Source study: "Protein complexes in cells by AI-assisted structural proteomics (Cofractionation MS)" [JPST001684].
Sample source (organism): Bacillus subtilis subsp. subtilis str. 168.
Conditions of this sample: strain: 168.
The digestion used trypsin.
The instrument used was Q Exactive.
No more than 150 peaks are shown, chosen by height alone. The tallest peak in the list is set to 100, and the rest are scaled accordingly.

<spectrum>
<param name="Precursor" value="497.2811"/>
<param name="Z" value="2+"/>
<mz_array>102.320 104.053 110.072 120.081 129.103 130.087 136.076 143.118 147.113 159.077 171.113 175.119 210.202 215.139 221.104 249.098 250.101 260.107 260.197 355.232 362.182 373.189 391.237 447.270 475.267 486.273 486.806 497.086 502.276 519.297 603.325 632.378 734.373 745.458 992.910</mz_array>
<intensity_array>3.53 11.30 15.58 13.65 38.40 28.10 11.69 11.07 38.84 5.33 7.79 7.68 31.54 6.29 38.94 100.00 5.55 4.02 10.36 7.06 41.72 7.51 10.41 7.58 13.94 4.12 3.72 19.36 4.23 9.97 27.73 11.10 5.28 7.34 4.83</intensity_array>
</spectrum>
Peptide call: [-17.0265]-QHLIQMLK (confidence 0.99)
PTMs: cyclisation to pyroglutamate on the N-terminus
Elemental formula: C45H76N12O11S
Calculated mass: 992.5477 Da
Error: -0.1 ppm
Species: Bacillus subtilis
Residues whose order the peaks leave open: Q1-H2
Marked peaks:
| m/z | ion |
|---|---|
| 249.098 | b2+ |
| 362.182 | b3+ |
| 221.104 | a2+ |
| 147.113 | y1+ |
| 129.103 | y1-H2O+ |
| 130.087 | y1-NH3+ |
| 603.325 | b5+ |
| 110.072 | imm. H |
| 475.267 | b4+ |
| 104.053 | imm. M |
| 632.378 | y5+ |
| 391.237 | y3+ |
| 260.197 | y2+ |
| 519.297 | y4+ |
| 447.270 | a4+ |
| 373.189 | int(IQM) |
| 745.458 | y6+ |
| 355.232 | int(LIQ) |
| 250.101 | b2+ isotope |
| 734.373 | b6+ |
| 486.273 | int(LIQM) |
| 260.107 | int(QM) |